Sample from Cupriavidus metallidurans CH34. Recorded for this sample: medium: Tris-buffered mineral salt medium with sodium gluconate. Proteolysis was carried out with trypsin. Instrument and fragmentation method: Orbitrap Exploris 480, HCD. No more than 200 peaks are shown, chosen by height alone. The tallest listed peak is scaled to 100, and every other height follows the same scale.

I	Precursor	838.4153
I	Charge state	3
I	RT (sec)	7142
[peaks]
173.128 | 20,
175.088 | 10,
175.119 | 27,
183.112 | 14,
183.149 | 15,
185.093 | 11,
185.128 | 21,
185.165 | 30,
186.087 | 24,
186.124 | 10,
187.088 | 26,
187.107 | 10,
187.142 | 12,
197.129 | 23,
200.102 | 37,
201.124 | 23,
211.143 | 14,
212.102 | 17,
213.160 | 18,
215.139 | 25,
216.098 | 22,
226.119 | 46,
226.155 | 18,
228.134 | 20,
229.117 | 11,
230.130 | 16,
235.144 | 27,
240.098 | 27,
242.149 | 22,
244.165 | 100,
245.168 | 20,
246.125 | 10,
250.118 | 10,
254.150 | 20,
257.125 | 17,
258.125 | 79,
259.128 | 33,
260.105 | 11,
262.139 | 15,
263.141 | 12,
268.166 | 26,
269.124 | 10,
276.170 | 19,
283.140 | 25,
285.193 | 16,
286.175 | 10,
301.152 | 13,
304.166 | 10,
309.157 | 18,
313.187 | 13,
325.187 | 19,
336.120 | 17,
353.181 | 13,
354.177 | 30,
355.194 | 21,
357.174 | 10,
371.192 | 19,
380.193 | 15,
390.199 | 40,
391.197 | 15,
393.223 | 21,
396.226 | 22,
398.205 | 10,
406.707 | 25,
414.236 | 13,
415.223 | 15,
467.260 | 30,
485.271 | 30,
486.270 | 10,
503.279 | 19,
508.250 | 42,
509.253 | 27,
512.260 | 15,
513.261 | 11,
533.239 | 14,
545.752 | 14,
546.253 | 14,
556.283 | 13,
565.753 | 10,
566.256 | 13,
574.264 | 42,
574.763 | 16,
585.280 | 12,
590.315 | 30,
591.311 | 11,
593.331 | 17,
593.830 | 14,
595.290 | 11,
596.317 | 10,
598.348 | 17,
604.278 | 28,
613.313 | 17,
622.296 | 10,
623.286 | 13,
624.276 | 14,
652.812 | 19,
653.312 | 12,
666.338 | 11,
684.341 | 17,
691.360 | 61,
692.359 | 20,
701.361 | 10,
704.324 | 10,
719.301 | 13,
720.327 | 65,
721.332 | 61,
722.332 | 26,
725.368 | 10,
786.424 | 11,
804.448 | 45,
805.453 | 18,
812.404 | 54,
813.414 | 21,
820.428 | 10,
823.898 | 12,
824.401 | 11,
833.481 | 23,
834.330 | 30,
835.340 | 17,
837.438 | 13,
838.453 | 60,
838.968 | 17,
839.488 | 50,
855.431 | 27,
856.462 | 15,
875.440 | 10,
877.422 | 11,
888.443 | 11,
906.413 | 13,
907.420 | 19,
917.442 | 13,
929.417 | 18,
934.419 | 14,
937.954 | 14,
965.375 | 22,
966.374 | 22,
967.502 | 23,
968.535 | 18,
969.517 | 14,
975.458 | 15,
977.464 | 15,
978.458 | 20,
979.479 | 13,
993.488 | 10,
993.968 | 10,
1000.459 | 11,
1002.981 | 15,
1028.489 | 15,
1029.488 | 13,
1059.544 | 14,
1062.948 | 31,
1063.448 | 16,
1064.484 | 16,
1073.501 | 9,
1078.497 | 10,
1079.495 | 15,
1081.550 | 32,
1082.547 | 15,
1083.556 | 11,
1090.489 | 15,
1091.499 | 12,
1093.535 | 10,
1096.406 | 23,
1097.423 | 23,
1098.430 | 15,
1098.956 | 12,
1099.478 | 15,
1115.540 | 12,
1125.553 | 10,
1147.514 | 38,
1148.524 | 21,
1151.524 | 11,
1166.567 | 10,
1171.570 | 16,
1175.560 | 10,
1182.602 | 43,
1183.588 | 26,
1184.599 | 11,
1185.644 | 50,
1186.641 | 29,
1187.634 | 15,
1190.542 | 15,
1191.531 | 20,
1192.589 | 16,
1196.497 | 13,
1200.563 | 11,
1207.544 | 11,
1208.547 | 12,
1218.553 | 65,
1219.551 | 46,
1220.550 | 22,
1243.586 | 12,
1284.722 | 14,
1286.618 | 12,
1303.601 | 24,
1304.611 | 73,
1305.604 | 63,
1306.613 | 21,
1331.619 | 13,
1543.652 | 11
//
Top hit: VFAH(cam)TAQYDGAITNYLTSLGADK (60%); or (cam)-VFAHTAQYDGAITNYLTSLGADK (10%)
The fragments leave the site open.
Observed mass: 2512.224 Da
Assigned peaks, taking the likeliest candidate:
* 187.09 = y4-NH3^2
* 242.15 = internal GAI
* 262.14 = y2
* 268.17 = internal AIT-H2O
* 283.14 = internal TAQ-H2O
* 286.18 = internal AIT
* 301.15 = internal TAQ
* 336.12 = internal YDG
* 357.17 = internal DGAI
* 390.20 = y4
* 391.20 = internal NYL
* 406.71 = b7^2
* 485.27 = y5-H2O
* 486.27 = y5-H2O+i
* 503.28 = y5
* 512.26 = b4
* 513.26 = b4+i
* 545.75 = b9^2
* 546.25 = b9^2+i
* 565.75 = b10-NH3^2
* 566.26 = b10-NH3^2+i
* 574.26 = b10^2
* 574.76 = b10^2+i
* 590.32 = y6
* 595.29 = b5-H2O
* 613.31 = b5
* 666.34 = b6-H2O
* 684.34 = b6
* 691.36 = y7
* 692.36 = y7+i
* 786.42 = y8-H2O
* 804.45 = y8
* 805.45 = y8+i
* 812.40 = b7
* 813.41 = b7+i
* 967.50 = y9
* 975.46 = b8
* 1081.55 = y10
* 1082.55 = y10+i
* 1083.56 = y10+2i
* 1090.49 = b9
* 1091.50 = b9+i
* 1125.55 = y21-NH3^2
* 1147.51 = b10
* 1148.52 = b10+i
* 1175.56 = b22-NH3^2
* 1182.60 = y11
* 1200.56 = b11-H2O
* 1218.55 = b11
* 1219.55 = b11+i
* 1220.55 = b11+2i
* 1331.62 = b12